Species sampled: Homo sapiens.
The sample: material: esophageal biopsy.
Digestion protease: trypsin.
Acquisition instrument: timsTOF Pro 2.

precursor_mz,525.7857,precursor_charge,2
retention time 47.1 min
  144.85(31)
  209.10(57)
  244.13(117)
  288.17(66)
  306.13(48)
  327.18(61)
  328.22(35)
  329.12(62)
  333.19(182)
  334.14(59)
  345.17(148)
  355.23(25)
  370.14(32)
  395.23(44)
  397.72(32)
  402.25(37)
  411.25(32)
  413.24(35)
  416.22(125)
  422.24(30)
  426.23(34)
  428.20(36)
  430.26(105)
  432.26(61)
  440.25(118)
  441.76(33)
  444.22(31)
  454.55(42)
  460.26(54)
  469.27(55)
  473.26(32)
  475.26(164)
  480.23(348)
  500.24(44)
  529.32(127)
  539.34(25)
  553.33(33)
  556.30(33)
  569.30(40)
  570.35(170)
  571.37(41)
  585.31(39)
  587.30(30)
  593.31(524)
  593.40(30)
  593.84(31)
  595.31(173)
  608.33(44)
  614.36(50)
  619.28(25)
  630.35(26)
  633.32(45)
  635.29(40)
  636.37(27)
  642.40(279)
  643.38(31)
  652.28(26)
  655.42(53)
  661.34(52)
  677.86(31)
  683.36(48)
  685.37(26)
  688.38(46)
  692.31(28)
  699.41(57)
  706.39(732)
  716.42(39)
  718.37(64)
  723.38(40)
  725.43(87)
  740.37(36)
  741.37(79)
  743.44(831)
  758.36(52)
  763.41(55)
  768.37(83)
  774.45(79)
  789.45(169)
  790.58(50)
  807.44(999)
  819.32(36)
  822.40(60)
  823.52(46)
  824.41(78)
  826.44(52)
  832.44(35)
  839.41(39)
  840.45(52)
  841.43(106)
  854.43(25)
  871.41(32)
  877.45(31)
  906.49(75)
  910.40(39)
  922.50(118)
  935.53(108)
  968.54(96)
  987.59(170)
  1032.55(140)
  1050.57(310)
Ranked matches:
1) DKTIIM[Oxidation]WK, probability 0.99
PTMs: oxidation on M6
Formula: C48H79N11O13S
Source protein: Small ribosomal subunit protein RACK1 (RACK1, P63244)
Residues: 37-44
Protein's organism: Homo sapiens
Neutral mass: 1049.557 Da
Order not shown by the fragments: I5-M6, W7-K8
Explained peaks: 333.19 = y2, 593.31 = y4, 706.39 = y5, 807.44 = y6, 935.53 = y7, 345.17 = b3, 718.37 = b6, 416.22 = y3-CH4SO, 642.40 = y5-CH4SO, 743.44 = y6-CH4SO, 440.25 = b4-H2O, 553.33 = b5-H2O, 840.45 = b7-CH4SO, 444.22 = b7-NH3^2, 328.22 = internal TII